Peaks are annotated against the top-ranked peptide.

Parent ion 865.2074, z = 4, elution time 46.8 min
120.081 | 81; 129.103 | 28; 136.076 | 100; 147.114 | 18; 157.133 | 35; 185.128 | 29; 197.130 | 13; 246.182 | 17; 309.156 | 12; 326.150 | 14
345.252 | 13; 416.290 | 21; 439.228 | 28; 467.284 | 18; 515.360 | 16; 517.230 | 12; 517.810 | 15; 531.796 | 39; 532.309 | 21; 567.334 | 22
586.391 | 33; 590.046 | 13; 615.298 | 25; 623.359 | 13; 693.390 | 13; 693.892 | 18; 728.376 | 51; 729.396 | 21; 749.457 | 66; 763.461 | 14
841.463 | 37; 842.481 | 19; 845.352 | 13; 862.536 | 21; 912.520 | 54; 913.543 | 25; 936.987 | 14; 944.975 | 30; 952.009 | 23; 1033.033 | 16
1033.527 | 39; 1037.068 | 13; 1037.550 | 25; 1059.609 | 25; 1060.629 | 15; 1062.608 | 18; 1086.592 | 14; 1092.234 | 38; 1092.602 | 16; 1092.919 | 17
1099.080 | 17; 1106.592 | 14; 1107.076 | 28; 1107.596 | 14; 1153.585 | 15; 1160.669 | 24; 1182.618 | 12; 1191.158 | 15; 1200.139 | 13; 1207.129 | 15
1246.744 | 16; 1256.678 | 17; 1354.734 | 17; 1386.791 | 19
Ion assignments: 147.114 (y1 +K); 246.182 (y2 +V); 345.252 (y3 +V); 416.290 (y4 +A); 515.360 (y5 +V); 586.391 (y6 +A); 749.457 (y7 +Y); 912.520 (y8 +Y); 1059.609 (y9 +F); 693.390 (y12^2+ +PQT); 1033.033 (y18^2+); 185.128 (b2 +LA); 623.359 (b6); 1246.744 (b12); 1200.139 (b22^2+); 129.103 (y1-H2O); 157.133 (a2); 326.150 (int PNN); 120.081 (immonium F); 136.076 (immonium Y); 693.892 (y12^2+ 13C)
Ranking:
- LAPNNLKPVVAEFYGSKEDPQTFYYAVAVVK | high
Modifications: none
Calculated mass: 3456.7969 Da
Error: +1.0 ppm
Intensity explained: 42%
Bond coverage: 14 of 30
Source protein: Serotransferrin (TF, P02787)
Organism: Homo sapiens
Neutral mass: 3456.800 Da
Residues the ladder does not order: L1-A2, P3-L6, K7-E12, Y14-D19, P20-T22

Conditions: Sample: Homo sapiens. The fragmentation method was HCD.